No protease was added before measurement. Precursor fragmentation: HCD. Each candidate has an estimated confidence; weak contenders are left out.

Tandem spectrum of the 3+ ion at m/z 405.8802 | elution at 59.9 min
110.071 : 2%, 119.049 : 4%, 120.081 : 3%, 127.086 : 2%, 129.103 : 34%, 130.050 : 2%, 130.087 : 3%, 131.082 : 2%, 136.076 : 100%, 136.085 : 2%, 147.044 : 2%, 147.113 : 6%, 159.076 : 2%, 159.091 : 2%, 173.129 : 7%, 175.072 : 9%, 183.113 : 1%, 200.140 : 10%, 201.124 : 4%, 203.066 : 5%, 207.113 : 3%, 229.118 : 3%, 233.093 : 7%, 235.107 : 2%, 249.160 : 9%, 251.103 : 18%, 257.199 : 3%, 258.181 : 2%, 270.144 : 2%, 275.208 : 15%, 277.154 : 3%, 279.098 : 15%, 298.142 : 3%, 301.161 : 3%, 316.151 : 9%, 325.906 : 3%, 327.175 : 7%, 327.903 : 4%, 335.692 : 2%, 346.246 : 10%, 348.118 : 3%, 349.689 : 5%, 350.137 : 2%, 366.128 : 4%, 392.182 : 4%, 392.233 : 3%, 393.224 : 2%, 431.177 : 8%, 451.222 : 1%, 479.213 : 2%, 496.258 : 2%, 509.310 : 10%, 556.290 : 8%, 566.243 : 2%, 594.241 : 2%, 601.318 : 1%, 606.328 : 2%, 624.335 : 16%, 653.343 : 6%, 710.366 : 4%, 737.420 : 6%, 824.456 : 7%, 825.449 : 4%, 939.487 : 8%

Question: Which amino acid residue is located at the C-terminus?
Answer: K (lysine).

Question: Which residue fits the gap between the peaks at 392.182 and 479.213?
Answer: Taking the difference yields 87.031, in agreement with serine (S), residue mass 87.032.

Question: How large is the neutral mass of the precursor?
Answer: Using (m/z − 1.00728) × 3, the mass is 1214.619 Da.

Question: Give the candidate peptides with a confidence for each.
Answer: IYDSLDYAKK [99%]

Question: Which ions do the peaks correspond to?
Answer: 129.103 is y(1)-18, 130.087 is y(1)-17, 136.076 is immonium Y, 147.113 is y(1), 173.129 is int(SL-28), 175.072 is int(DS-28), 183.113 is int(SL-18), 200.140 is int(AK), 201.124 is int(SL), 203.066 is int(DS), 207.113 is int(YA-28), 229.118 is int(LD), 235.107 is int(YA), 249.160 is a(2), 251.103 is int(YD-28), 257.199 is y(2)-18, 258.181 is y(2)-17, 275.208 is y(2), 277.154 is b(2), 279.098 is int(YD), 298.142 is int(DSL-18), 316.151 is int(DSL), 346.246 is y(3), 348.118 is int(YDS-18), 350.137 is int(DYA), 366.128 is int(YDS), 392.182 is b(3), 431.177 is int(DSLD), 451.222 is a(4), 479.213 is b(4), 509.310 is y(4), 606.328 is y(5)-18, 624.335 is y(5), 737.420 is y(6), 824.456 is y(7), 939.487 is y(8)

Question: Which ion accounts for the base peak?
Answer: mz=136.076; ion=immonium Y; description=the immonium ion of tyrosine

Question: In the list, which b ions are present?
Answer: b2, b3 and b4.

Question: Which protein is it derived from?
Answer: Small ribosomal subunit protein eS24 (RPS24, P62847), residues 75 to 84.